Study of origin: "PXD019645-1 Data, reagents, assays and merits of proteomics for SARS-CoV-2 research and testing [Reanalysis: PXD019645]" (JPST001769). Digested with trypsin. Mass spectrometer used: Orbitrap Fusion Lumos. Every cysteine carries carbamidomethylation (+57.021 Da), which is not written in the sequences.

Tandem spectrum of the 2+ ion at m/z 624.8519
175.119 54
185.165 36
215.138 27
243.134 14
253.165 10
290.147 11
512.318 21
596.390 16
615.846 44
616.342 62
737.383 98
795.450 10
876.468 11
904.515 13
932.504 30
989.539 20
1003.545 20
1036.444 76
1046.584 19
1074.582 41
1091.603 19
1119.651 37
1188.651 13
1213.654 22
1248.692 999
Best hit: EILRPWHAAR
Posterior probability: 0.99
Modifications: none
Molecular formula: C57H89N19O13
Calculated mass: 1247.6887 Da
Mass error: +0.4 ppm
Intensity explained: 88%
Bond coverage: 7 of 9
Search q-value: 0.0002
Order taken from the database: L3-R4, P5-W6
Annotation: y1 at 175.119; y6 at 737.383; y9 at 1119.651; b2 at 243.134; b4 at 512.318; b6 at 795.450; b7 at 932.504; b8 at 1003.545; b9 at 1074.582; y8-NH3 at 989.539; a2 at 215.138; a7 at 904.515; a9 at 1046.584; p-H2O(2+) at 615.846; p-NH3(2+) at 616.342; p at 1248.692